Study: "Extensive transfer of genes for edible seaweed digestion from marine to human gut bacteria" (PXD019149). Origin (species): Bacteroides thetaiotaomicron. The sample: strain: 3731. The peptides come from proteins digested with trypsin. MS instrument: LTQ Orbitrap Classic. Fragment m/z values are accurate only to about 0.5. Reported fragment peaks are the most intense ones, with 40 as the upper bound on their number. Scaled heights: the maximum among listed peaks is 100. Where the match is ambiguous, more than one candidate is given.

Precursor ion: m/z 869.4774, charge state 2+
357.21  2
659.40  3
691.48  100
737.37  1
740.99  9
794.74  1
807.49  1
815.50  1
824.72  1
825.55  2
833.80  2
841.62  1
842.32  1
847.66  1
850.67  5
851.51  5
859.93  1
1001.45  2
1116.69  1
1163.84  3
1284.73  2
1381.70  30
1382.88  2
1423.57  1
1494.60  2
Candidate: TGVVPPADIDVIM(ox)VAPK
Certainty: 0.99
Calculated monoisotopic mass: 1736.9383 Da | Error: +1.1 ppm | Bond coverage: 6 of 16 | From protein: Ketol-acid reductoisomerase (ilvC, A0A0P0FK32) | Location: 133-149 | Observed mass: 1736.940 Da
Peak assignments:
691.48 y13++
1381.70 y13
740.99 y14++
850.67 b9
1494.60 b15
1284.73 y12
357.21 b4
1382.88 y13 13C
737.37 b8